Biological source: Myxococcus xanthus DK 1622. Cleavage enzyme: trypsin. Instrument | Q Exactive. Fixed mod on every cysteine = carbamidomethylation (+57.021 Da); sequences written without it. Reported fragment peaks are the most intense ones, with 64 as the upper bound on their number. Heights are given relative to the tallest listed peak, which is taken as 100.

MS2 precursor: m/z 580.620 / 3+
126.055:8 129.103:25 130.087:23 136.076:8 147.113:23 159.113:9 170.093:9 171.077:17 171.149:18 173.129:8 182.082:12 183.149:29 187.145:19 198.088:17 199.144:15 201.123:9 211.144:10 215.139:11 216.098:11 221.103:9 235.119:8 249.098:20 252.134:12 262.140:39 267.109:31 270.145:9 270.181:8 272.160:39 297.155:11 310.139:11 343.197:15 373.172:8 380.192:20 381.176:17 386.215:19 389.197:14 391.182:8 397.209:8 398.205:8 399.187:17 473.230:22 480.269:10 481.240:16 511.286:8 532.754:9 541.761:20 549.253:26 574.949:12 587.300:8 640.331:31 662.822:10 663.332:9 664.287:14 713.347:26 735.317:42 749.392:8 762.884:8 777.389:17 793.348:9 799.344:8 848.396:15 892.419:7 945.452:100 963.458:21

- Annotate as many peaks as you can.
  y1 +K at 147.113 | y2 +D at 262.140 | y3 +E at 391.182 | y5 +SA at 549.253 | y6 +D at 664.287 | y7 +A at 735.317 | y8 +I at 848.396 | y9 +P at 945.452 | y9(2+) at 473.230 | y10(2+) +H at 541.761 | y12(2+) +LE at 662.822 | y13(2+) +T at 713.347 | y14(2+) +V at 762.884 | b2 +QS at 216.098 | b7(2+) at 398.205 | y1-18 at 129.103 | y1-17 at 130.087 | y3-18 at 373.172 | y10-18(2+) at 532.754 | b2-18 at 198.088 | b3-18 at 297.155 | b4-17 at 399.187 | b5-18 at 511.286 | b6-18 at 640.331 | b7-18 at 777.389 | b7-18(2+) at 389.197 | b11-18(2+) at 587.300 | precursor-17(3+) at 574.949 | int VT-28 at 173.129 | int PI-28 at 183.149 | int TL-28 at 187.145 | int VT at 201.123 | int PI at 211.144 | int TL at 215.139 | int HP at 235.119 | int EH-18 at 249.098 | int EH at 267.109 | int LEH at 380.192 | int PIAD at 397.209 | int TLEH at 481.240

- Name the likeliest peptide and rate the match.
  {"QSVTLEHPIADSAEDK": "confident"}
Probably co-isolated: VVAVEYDPNR [z=2] - b2 at 199.144 | b3 at 270.181 | y3 at 386.215 | y6 at 793.348 | y7 at 892.419 | y8 at 963.458